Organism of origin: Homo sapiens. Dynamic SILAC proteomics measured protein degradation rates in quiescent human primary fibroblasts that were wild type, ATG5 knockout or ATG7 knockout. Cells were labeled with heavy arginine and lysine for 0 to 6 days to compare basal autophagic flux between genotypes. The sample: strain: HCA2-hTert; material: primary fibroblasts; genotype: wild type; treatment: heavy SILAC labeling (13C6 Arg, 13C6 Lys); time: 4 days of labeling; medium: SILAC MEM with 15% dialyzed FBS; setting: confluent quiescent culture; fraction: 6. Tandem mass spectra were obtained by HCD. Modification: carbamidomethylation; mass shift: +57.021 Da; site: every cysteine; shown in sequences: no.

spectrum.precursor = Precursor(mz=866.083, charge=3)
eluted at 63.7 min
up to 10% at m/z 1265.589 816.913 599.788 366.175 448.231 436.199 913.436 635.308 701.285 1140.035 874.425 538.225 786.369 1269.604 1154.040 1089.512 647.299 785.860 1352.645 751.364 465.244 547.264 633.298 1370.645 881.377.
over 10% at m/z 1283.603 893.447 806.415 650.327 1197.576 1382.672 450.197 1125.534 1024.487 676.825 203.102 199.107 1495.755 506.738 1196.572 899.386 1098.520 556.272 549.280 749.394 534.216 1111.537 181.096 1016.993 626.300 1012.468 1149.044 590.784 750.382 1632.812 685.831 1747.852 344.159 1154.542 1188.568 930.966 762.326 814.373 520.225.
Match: TTPTYGDLN[+0.9840]HLVSATMSGVTTCLR
Confidence in the match: 0.99
Calculated monoisotopic mass: 2595.2309 Da | Share of listed intensity explained: 69% | Cleavages seen: 19 of 23 | Neutral mass: 2595.227 Da | Order not fixed by the main ion series: G6-D7, C22-R24
Ion assignments: 448.23 y(3), 549.28 y(4), 650.33 y(5), 749.39 y(6), 806.42 y(7), 893.45 y(8), 1024.49 y(9), 1125.53 y(10), 1196.57 y(11), 1283.60 y(12), 1382.67 y(13), 1495.76 y(14), 1632.81 y(15), 816.91 y(15)++, 1747.85 y(16), 874.43 y(16)++, 930.97 y(17)++, 1016.99 y(19)++, 1098.52 y(20)++, 1149.04 y(21)++, 1197.58 y(22)++, 203.10 b(2), 633.30 y(5)-NH3, 1265.59 y(12)-H2O, 1089.51 y(20)-H2O++, 1140.04 y(21)-H2O++, 1188.57 y(22)-H2O++, 181.10 int(TP-H2O), 199.11 int(TP), 366.18 int(LN[+0.9840]H), 465.24 int(N[+0.9840]HLV), 534.22 int(PTYGD), 647.30 int(PTYGDL)